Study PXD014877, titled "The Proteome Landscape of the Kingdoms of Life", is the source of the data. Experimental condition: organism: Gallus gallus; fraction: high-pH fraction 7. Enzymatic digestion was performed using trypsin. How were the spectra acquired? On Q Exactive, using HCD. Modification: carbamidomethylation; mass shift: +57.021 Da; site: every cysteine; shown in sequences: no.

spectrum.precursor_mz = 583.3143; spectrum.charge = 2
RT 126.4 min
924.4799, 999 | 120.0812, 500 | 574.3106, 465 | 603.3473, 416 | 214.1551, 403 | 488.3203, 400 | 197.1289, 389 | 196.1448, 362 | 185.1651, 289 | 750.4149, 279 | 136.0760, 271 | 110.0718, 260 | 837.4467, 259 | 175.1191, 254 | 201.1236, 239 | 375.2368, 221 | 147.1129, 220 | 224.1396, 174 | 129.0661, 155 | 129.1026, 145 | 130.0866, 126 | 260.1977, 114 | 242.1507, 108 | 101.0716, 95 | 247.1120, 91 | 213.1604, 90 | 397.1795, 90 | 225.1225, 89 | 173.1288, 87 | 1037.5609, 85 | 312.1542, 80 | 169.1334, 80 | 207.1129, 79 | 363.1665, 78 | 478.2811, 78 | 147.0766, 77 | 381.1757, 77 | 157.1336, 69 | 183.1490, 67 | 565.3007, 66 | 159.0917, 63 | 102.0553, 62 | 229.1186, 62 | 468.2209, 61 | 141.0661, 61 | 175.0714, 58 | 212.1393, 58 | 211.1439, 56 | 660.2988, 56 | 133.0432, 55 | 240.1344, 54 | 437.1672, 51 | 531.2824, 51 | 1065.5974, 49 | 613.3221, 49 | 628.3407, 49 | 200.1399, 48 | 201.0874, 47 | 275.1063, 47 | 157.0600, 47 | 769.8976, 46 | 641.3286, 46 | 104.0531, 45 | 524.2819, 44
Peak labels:
m/z 175.12: y1+
m/z 375.24: y3+
m/z 488.32: y4+
m/z 603.35: y5+
m/z 750.41: y6+
m/z 837.45: y7+
m/z 924.48: y8+
m/z 1037.56: y9+
m/z 242.15: b2+
m/z 224.14: b2-H2O+
m/z 225.12: b2-NH3+
m/z 312.15: b3-NH3+
m/z 660.30: b6-H2O+
m/z 101.07: a1+
m/z 214.16: a2+
m/z 574.31: parent-H2O++
m/z 147.08: int. SS-CO
m/z 157.06: int. SS-H2O
m/z 173.13: int. LS-CO
m/z 175.07: int. SS
m/z 201.12: int. LS
m/z 229.12: int. DI
m/z 437.17: int. SSFD
m/z 120.08: imm. F
Best candidate: QLSSFDISLR 0.99
Chemical formula: C51H84N14O17 | Monoisotopic mass: 1164.6139 Da | Backbone bonds with an ion: 8 of 9 | Observed mass: 1164.614 Da